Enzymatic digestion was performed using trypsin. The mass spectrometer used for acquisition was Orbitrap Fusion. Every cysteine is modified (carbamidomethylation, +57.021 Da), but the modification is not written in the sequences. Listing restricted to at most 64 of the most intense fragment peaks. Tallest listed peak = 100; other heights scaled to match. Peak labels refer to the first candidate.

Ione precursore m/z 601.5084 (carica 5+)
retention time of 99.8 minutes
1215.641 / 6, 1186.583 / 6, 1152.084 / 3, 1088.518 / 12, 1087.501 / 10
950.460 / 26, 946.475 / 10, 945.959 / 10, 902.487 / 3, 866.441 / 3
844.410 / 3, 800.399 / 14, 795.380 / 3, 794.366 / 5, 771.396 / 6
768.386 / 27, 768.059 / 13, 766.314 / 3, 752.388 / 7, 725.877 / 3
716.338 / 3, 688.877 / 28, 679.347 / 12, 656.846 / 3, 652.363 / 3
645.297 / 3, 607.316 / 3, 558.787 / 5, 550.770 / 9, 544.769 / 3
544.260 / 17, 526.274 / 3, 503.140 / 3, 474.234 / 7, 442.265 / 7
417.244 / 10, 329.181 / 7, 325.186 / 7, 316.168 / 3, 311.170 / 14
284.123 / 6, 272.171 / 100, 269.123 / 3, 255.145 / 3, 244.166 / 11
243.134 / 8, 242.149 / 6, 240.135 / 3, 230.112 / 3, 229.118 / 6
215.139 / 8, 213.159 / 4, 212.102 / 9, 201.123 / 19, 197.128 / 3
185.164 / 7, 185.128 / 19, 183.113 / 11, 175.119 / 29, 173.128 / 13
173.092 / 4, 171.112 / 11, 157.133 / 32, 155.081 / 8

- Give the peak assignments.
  {"175.119": "y1 +R", "417.244": "y3 +LE", "679.347": "y5 +FD", "794.366": "y6 +D", "950.460": "y8 +GV", "1087.501": "y9 +H", "544.260": "y9²⁺", "1186.583": "y10 +V", "771.396": "y13²⁺ +IEI", "945.959": "y16²⁺ +PHD", "768.059": "y20³⁺", "800.399": "y21³⁺ +P", "171.112": "b2 +IG", "242.149": "b3 +A", "442.265": "b5 +TV", "325.186": "b4-H2O", "844.410": "b16-NH3²⁺", "212.102": "int. GAT-H2O", "230.112": "int. GAT", "284.123": "int. PGE", "329.181": "int. GATV"}

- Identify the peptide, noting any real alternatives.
  IGATVYPPGEKPHDIEIVHGVDFDLER (99%)

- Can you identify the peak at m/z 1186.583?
  At m/z 1186.583 the ion is y10, which denotes the last 10 residues (VHGVDFDLER), charge 1+.

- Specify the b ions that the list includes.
  b2, b3 and b5.